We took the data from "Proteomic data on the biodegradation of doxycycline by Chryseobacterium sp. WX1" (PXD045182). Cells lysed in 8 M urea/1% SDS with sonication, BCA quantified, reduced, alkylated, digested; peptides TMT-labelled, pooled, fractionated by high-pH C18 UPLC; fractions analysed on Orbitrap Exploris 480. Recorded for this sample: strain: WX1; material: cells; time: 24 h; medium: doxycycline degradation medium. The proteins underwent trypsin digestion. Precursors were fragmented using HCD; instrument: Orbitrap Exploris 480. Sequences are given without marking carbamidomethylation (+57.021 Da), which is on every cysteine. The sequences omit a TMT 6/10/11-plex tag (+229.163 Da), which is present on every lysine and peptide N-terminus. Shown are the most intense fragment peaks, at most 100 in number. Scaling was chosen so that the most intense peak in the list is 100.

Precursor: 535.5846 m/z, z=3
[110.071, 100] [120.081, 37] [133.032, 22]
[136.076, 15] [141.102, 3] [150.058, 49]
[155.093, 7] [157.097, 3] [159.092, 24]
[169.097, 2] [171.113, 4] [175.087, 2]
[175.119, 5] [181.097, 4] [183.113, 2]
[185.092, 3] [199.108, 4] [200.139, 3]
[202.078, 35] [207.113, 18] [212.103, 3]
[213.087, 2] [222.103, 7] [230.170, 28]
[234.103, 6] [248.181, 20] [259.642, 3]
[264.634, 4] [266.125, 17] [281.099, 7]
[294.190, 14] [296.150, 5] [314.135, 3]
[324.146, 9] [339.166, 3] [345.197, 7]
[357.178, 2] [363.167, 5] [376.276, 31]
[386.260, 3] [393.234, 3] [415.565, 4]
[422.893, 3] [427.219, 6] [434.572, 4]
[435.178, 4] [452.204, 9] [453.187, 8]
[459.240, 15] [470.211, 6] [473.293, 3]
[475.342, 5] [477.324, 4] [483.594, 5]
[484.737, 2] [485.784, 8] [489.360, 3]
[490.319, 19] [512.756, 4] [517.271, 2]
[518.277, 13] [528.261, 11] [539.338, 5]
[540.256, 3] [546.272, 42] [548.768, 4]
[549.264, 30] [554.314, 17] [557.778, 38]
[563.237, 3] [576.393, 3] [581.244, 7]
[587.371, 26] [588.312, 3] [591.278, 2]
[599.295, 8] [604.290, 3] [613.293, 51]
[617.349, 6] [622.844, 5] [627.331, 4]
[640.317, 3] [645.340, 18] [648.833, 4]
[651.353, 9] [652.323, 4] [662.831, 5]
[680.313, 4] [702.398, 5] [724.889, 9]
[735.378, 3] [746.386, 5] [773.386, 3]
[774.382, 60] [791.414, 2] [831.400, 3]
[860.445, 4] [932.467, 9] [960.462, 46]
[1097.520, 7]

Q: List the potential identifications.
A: DNSVEWHQVMM
Certainty: near certain, 99%
Could also be: none in contention

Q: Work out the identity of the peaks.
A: 110.07 [imm H]; 150.06 [y1]; 159.09 [imm W]; 230.17 [cleaved tag]; 266.13 [int(HQ)]; 281.10 [y2]; 296.15 [int(WH-CO)]; 324.15 [int(WH)]; 345.20 [b1]; 435.18 [int(EWH-H2O)]; 452.20 [int(WHQ)]; 453.19 [int(EWH)]; 459.24 [b2]; 518.28 [a3]; 528.26 [b3-H2O]; 540.26 [b7-H2O 2+]; 546.27 [b3]; 549.26 [b7 2+]; 581.24 [int(EWHQ)]; 604.29 [b8-H2O 2+]; 613.29 [b8 2+]; 617.35 [a4]; 627.33 [b4-H2O]; 645.34 [b4]; 662.83 [b9 2+]; 746.39 [a5]; 774.38 [b5]; 932.47 [a6]; 960.46 [b6]; 1097.52 [b7]

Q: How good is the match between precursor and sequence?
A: Error in ppm: -0.4 (calculated m/z 535.5848).